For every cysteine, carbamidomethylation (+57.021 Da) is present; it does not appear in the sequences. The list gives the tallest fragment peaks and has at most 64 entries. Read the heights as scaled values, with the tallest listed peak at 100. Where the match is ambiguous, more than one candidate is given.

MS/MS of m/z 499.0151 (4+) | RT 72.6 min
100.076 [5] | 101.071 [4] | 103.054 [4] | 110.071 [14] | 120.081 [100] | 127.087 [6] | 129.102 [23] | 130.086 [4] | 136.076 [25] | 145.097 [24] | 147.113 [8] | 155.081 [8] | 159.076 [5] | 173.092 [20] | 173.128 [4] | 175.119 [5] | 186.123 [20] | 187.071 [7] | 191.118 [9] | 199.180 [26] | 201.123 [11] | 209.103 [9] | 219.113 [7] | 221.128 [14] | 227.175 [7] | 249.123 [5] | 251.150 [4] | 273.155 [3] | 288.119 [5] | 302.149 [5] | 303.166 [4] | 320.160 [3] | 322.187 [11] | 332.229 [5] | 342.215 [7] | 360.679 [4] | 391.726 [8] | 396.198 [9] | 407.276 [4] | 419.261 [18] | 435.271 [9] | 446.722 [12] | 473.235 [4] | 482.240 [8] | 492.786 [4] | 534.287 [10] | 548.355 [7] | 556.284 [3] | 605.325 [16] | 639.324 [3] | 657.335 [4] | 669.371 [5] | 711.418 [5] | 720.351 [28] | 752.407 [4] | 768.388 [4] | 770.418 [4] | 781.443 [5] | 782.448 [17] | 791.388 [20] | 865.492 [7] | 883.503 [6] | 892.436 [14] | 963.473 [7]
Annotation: immonium H = 110.071, immonium F = 120.081, y1-H2O = 129.102, y1-NH3 = 130.086, immonium Y = 136.076, internal-AT-CO = 145.097, y1 = 147.113, internal-AT-H2O = 155.081, internal-AD-CO = 159.076, internal-AT = 173.092, internal-GK = 186.123, internal-AD = 187.071, internal-FA-CO = 191.118, a2 = 199.180, internal-AH = 209.103, internal-FA = 219.113, internal-TF-CO = 221.128, b2 = 227.175, internal-TF = 249.123, internal-HL = 251.150, internal-SGK = 273.155, internal-TAD = 288.119, internal-ATF-H2O = 302.149, y6²⁺ = 303.166, internal-ATF = 320.160, internal-LAH = 322.187, y3 = 332.229, y7²⁺ = 360.679, y8²⁺ = 396.198, a4 = 407.276, y4 = 419.261, b4 = 435.271, y9²⁺ = 446.722, y10-H2O²⁺ = 473.235, y10²⁺ = 482.240, y5 = 534.287, b5 = 548.355, y6 = 605.325, b6 = 711.418, y7 = 720.351, b7 = 782.448, y8 = 791.388, b8-H2O = 865.492, b8 = 883.503, y9 = 892.436, y10 = 963.473
Top hit: LLAHLYATFATADADSGKK
ID confidence: high
Modified residues: none
Elemental formula: C90H141N23O28
Precursor error: -0.2 ppm
Explained intensity: 87%
Cleavages seen: 15 of 18
Precursor neutral mass: 1992.031 Da
Stretches of unproven order: A3-H4, G17-K18

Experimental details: Sample origin: Homo sapiens. The sample: method: strong cation exchange fractionation; extract: strong cation exchange peptide fraction; fraction: SCX fraction X. Enzyme: trypsin. Fragmentation method: HCD.